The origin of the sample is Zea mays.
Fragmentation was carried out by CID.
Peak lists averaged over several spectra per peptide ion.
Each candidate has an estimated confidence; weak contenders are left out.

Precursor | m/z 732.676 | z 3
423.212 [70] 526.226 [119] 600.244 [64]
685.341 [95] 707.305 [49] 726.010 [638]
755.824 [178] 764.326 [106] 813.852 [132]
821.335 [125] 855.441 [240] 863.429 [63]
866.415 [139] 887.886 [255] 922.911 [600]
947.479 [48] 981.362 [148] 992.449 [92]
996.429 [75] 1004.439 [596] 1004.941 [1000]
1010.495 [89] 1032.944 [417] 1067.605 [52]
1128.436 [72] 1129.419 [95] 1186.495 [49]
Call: SGGGIHEFADSQFGHVFAYGL [0.90]
PTMs: none
Monoisotopic mass: 2195.0072 Da
Share of listed intensity explained: 59%
Order not shown by the fragments: S1-Q12, G14-H15
Peak annotations:
  423.212 y(4)
  863.429 y(8)
  1010.495 y(9)
  1186.495 b(12)
  764.326 b(15)^2
  813.852 b(16)^2
  922.911 b(18)^2
  1004.439 b(19)^2
  1032.944 b(20)^2
  755.824 b(15)-NH3^2
  1004.941 b(19)^2 M+1